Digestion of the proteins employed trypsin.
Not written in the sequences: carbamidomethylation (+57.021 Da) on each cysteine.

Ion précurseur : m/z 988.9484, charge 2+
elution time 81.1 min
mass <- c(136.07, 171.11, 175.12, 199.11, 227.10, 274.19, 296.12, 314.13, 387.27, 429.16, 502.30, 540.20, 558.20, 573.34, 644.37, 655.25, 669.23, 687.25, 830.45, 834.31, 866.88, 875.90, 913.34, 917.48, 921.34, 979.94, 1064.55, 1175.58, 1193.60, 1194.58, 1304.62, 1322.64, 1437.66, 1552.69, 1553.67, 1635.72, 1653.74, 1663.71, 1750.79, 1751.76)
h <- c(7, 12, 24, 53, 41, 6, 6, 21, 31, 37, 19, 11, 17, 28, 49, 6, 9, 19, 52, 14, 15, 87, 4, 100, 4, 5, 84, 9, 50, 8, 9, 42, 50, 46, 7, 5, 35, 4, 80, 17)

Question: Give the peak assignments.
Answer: {"y8": 917.48, "y15++": 875.90, "y9": 1064.55, "y15": 1750.79, "a2": 199.11, "y7": 830.45, "y12": 1437.66, "y10": 1193.60, "y6": 644.37, "y13": 1552.69, "y11": 1322.64, "b2": 227.10, "int. PTDD": 429.16, "y14": 1653.74, "y3": 387.27, "y5": 573.34, "y1": 175.12, "int. PTD": 314.13, "y4": 502.30, "int. PTDDEE": 687.25, "int. PTDDE": 558.20, "y10-H2O": 1175.58, "y11-H2O": 1304.62, "b6": 655.25, "int. PTD-H2O": 296.12, "y2": 274.19, "parent-H2O++": 979.94, "y14-H2O": 1635.72, "b8": 913.34}

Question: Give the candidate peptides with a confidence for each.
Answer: PEPTDDEEFSWAADLVR (firm, 99%)

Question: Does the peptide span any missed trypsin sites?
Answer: Missed sites: 0.

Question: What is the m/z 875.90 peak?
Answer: m/z 875.90 is identified as y15++, representing the last 15 residues (PTDDEEFSWAADLVR), charge 2+.